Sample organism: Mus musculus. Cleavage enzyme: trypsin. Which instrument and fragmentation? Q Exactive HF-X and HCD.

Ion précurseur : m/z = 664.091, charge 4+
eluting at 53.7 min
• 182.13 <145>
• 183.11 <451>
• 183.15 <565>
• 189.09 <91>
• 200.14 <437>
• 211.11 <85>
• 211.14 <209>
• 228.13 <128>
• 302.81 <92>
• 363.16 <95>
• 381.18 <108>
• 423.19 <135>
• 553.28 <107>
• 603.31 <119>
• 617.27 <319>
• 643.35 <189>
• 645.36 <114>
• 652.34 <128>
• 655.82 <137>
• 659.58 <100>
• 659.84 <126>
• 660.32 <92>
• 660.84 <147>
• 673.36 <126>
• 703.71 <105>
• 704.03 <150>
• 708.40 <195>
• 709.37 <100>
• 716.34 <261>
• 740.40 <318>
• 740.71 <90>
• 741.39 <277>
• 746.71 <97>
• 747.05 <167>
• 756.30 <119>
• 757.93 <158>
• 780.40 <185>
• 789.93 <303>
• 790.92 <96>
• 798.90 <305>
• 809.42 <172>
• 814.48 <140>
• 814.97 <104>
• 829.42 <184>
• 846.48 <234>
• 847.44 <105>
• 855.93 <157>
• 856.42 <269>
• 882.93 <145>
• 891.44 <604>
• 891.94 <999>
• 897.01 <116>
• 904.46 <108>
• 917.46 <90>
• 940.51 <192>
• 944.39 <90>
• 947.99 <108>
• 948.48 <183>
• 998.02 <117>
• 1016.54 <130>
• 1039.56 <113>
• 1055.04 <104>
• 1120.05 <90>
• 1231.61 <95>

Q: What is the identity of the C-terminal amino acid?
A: K = lysine.

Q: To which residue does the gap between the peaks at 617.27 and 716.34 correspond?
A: The interval measures 99.07 and matches valine (V), residue mass 99.07.

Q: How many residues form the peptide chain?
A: Number of residues: 23.

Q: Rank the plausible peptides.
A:
1) QVSTENDSTLVHRFPLLVGHM(ox)EK, 0.99

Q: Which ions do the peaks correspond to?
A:
200.14	a2
211.11	b2-NH3
228.13	b2
423.19	y3
617.27	y5
652.34	y6-CH4SO
659.58	precursor-H2O⁴⁺
659.84	precursor-NH3⁴⁺
703.71	y18³⁺
708.40	y12-CH4SO²⁺
716.34	y6
740.40	y12²⁺
746.71	y19³⁺
757.93	y13-CH4SO²⁺
780.40	y20³⁺
789.93	y13²⁺
809.42	y21³⁺
814.48	y14-CH4SO²⁺
829.42	y7
846.48	y14²⁺
856.42	b15²⁺
897.01	y15²⁺
904.46	b16-NH3²⁺
940.51	y16²⁺
944.39	b9-H2O
998.02	y17²⁺
1039.56	y9
1055.04	y18²⁺

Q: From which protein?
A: E3 ubiquitin-protein ligase MYCBP2 (Mycbp2, Q7TPH6), residues 1619 to 1641.

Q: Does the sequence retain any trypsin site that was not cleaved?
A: Yes: after R13 (1 in all).

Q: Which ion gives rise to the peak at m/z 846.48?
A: What appears at m/z 846.48 is y14²⁺, namely the last 14 residues (LVHRFPLLVGHMEK), charge 2+.